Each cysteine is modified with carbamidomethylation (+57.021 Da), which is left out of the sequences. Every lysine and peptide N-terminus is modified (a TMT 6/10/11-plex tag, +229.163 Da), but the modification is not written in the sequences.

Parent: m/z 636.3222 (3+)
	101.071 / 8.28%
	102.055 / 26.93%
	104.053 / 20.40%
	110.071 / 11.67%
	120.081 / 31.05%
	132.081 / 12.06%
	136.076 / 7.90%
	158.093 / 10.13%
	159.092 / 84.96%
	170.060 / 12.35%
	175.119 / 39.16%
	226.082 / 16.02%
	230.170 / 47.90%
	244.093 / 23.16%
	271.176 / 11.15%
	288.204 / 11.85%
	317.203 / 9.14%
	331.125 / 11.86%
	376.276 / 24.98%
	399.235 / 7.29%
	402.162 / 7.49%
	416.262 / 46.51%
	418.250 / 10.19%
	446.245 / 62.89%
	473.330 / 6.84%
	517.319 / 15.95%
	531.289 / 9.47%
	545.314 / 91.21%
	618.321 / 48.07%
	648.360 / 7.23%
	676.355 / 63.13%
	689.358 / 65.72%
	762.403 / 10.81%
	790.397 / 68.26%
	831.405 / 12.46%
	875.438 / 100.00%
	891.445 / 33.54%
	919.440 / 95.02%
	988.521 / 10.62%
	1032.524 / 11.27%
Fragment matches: immonium Q = 101.071 | immonium E = 102.055 | immonium M = 104.053 | y1-NH3 = 158.093 | immonium W = 159.092 | y1 = 175.119 | internal-NE-H2O = 226.082 | tag ion = 230.170 | internal-NE = 244.093 | y2-NH3 = 271.176 | y2 = 288.204 | b1 = 317.203 | internal-SDQ = 331.125 | y3-NH3 = 399.235 | internal-ASDQ = 402.162 | y3 = 416.262 | a2 = 418.250 | b2 = 446.245 | a3 = 517.319 | y4 = 531.289 | b3 = 545.314 | y5 = 618.321 | a4 = 648.360 | b4 = 676.355 | y6 = 689.358 | a5 = 762.403 | b5 = 790.397 | y7 = 875.438 | a6 = 891.445 | b6 = 919.440 | y8 = 988.521 | b7 = 1032.524
Plausible peptides:
* SEVMNEIWASDQIR | almost certain
Modifications: only the fixed ones
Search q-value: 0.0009
Source protein: Trifunctional enzyme subunit alpha, mitochondrial (HADHA, P40939)
Termini: one end was not made by the enzyme
Order not fixed by the main ion series: none

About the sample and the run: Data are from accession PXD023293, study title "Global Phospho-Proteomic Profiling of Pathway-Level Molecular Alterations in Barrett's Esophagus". The sample comes from Homo sapiens. Recorded for this sample: material: esophageal biopsy; multiplexed: Barrett's esophagus, paired adjacent normal and non-Barrett's control biopsies. Protein cleavage by trypsin. Acquisition instrument: Q Exactive HF-X. Note that fragments of known charge are reported as if singly charged.